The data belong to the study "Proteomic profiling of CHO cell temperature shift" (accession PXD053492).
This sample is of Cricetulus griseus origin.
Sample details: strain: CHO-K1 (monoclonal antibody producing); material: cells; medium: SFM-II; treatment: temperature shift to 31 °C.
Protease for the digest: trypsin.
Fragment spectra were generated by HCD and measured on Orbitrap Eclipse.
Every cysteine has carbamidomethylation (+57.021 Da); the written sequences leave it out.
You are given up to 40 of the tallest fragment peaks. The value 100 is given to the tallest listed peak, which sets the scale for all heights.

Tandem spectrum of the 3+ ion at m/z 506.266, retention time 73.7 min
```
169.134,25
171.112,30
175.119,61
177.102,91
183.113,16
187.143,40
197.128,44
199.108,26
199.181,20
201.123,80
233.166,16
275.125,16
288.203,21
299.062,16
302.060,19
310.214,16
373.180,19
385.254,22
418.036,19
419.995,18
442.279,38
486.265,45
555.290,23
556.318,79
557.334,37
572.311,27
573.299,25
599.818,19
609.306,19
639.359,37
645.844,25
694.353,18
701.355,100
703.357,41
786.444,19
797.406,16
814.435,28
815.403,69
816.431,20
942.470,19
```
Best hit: RDTLSQLM[Oxidation]NGPIR, 0.99
Formula: C62H109N21O21S
Calculated monoisotopic mass: 1515.7828 Da
Intensity explained: 52%
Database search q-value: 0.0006
Protein match: Carboxypeptidase (Scpep1, G3H1D5)
Taxon: Cricetulus griseus
Specificity: one end was not made by the enzyme
Peak labels: 701.355 b6, 201.123 internal-LS, 556.318 y5, 175.119 y1, 486.265 b4, 703.357 y6, 442.279 y4, 639.359 y6-CH4SO, 814.435 b7, 573.299 b5, 555.290 b5-H2O, 385.254 y3, 288.203 y2, 816.431 y7, 373.180 b3, 786.444 a7, 183.113 internal-LS-H2O, 797.406 b7-NH3